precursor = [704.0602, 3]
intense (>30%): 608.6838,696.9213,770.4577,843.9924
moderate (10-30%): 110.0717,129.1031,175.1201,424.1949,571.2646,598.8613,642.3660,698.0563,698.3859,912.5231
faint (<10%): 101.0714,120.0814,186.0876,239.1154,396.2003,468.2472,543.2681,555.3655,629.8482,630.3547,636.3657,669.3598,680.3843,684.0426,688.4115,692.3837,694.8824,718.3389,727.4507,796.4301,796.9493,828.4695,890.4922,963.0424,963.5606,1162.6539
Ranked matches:
* ANTHFFPGEILRPLTQIR, 0.90
Mods: none; Molecular formula: C97H152N28O25; Monoisotopic mass: 2109.1483 Da; Intensity explained: 80%; Cleavages seen: 9 of 17; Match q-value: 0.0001; From protein: Agmatinase (SAMN02745219_03049, A0A1M6L4I3); Position in protein: 185-202; Order not shown by the fragments: P7-E9, I10-R12, P13-I17
Identified fragments:
m/z 843.99: y14(2+)
m/z 770.46: y13(2+)
m/z 696.92: y12(2+)
m/z 608.68: y15(3+)
m/z 912.52: y15(2+)
m/z 698.39: prec-NH3(3+)
m/z 110.07: imm. H
m/z 642.37: y16(3+)
m/z 571.26: b5
m/z 424.19: b4
m/z 175.12: y1
m/z 698.06: prec-H2O(3+)
m/z 727.45: y6
m/z 120.08: imm. F
m/z 396.20: a4
m/z 555.37: y9(2+)
m/z 186.09: b2
m/z 718.34: b6
m/z 680.38: y17(3+)
m/z 543.27: a5
m/z 963.04: y16(2+)
m/z 239.12: internal-TH
m/z 688.41: y12-NH3(2+)
m/z 101.07: imm. Q

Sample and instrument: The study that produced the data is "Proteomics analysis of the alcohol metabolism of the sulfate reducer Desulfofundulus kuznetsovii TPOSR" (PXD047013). Species of origin: Desulfofundulus sp. TPOSR. Sample details: strain: TPOSR (DSM 110707); genome: GCF_011393055.1; material: cells; treatment: lactate (20 mM) as electron donor; time: mid-exponential phase. For digestion, trypsin was used. The spectra come from Orbitrap Exploris 480, and fragmentation was by HCD.